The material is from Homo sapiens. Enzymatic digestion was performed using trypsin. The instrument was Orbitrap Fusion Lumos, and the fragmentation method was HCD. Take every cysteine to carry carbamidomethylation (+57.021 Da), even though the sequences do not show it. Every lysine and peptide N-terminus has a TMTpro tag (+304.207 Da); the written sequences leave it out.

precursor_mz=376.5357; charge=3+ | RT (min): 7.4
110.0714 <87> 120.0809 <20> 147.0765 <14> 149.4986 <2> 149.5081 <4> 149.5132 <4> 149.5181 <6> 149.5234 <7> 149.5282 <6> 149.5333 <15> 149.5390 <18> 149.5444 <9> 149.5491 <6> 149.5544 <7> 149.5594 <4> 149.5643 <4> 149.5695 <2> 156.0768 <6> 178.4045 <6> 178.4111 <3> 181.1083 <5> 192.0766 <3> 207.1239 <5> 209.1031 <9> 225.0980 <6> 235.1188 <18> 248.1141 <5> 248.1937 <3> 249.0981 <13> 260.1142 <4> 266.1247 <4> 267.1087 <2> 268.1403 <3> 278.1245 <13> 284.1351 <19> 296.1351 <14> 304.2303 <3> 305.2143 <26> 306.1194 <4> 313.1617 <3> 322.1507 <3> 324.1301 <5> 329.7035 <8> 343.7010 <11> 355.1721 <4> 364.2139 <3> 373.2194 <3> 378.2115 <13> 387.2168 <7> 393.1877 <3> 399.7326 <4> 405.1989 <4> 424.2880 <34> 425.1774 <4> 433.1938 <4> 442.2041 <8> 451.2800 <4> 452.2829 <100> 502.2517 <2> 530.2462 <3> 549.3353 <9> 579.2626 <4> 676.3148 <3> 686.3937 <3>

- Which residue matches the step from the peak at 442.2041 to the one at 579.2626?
  The match is histidine (H): gap 137.0585, residue mass 137.0589.

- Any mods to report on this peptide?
  No, nothing to report.

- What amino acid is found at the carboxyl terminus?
  Q (glutamine).

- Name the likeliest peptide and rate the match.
  FPHSAHQ
Assignment confidence: 99%

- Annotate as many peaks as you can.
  {"452.2829": "b1", "110.0714": "imm(H)", "424.2880": "a1", "305.2143": "cleaved tag", "120.0809": "imm(F)", "284.1351": "y2", "235.1188": "internal PH", "296.1351": "internal HSA", "147.0765": "y1", "278.1245": "internal HSA-H2O", "378.2115": "b4-H2O²⁺", "343.7010": "b3²⁺", "209.1031": "internal AH", "549.3353": "b2", "442.2041": "y4", "387.2168": "b4²⁺", "225.0980": "internal HS", "207.1239": "internal PH-CO", "181.1083": "internal AH-CO", "579.2626": "y5", "266.1247": "y2-H2O", "433.1938": "internal HSAH", "355.1721": "y3", "425.1774": "y4-NH3", "322.1507": "internal PHS", "393.1877": "internal PHSA", "676.3148": "y6", "530.2462": "internal PHSAH", "686.3937": "b3", "267.1087": "y2-NH3"}